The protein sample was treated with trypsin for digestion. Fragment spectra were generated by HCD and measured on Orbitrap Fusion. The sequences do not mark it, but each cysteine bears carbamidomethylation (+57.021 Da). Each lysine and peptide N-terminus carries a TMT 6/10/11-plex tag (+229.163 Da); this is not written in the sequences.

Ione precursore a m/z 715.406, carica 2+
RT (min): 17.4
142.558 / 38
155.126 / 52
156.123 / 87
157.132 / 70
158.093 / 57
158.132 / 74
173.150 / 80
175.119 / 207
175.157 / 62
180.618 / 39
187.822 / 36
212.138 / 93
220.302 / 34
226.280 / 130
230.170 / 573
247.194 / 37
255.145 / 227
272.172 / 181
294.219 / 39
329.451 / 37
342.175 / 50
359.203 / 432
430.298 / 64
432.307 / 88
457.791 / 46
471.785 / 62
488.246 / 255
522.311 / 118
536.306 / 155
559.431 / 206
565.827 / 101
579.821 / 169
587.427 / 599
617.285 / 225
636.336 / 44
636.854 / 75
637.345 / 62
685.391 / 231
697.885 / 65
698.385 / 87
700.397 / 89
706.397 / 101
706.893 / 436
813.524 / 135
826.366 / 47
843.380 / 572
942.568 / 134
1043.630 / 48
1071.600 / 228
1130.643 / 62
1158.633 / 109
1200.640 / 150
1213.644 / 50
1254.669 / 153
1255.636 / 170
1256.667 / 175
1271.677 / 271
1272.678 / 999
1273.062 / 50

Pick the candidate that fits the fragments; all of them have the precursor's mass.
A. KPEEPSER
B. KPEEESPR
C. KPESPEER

B fits best. Count of matched b and y ions: 8 for A, 14 for B and 5 for C.

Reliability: confident
Annotated peaks:
y1-NH3: 158.09
y1: 175.12
tag ion: 230.17
y2-NH3: 255.15
y2: 272.17
y3-NH3: 342.18
y3: 359.20
b4++: 471.79
y4: 488.25
b5++: 536.31
a1: 559.43
b6++: 579.82
b1: 587.43
y5: 617.29
prec-H2O++: 706.40
prec-NH3++: 706.89
b3: 813.52
y7-NH3: 826.37
y7: 843.38
b4: 942.57
b5: 1071.60
a6: 1130.64
b6: 1158.63